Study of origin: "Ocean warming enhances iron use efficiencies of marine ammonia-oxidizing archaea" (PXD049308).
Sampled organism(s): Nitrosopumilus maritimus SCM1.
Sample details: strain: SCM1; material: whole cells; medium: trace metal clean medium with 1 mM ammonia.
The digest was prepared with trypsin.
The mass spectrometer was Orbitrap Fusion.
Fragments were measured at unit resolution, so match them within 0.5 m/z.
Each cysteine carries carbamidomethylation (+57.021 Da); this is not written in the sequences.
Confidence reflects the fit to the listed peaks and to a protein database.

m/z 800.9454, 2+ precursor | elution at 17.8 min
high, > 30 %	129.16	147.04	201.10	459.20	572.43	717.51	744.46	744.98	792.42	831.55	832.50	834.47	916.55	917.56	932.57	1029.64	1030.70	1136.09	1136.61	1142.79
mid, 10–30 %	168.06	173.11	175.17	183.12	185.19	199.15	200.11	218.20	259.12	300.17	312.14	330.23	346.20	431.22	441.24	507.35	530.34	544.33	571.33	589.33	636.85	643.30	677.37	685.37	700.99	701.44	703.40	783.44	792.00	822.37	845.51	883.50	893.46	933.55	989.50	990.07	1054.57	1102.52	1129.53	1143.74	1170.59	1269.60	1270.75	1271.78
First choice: LSEEIIAQKEELAK (confidence 99%)
Molecular formula: C70H121N17O25
Calculated monoisotopic mass: 1599.8720 Da
Mass error: +2.7 ppm
Intensity explained: 55%
Species: Nitrosopumilus maritimus
Neutral mass: 1599.876 Da
Fragment ions: 129.16 y1-H2O | 147.04 y1 | 173.11 a2 | 183.12 b2-H2O | 200.11 y2-H2O | 201.10 b2 | 218.20 y2 | 312.14 b3-H2O | 330.23 b3 | 431.22 a4 | 441.24 b4-H2O | 459.20 b4 | 544.33 a5 | 571.33 y5-H2O or b10^2 | 572.43 b5 | 589.33 y5 | 685.37 b6 | 700.99 y12^2 | 717.51 y6 | 744.46 y13^2 | 792.00 precursor-H2O^2 | 845.51 y7 | 916.55 y8 | 917.56 y8 M+1 | 1029.64 y9 | 1030.70 y9 M+1 | 1142.79 y10 | 1143.74 y10 M+1 | 1270.75 b11 | 1271.78 y11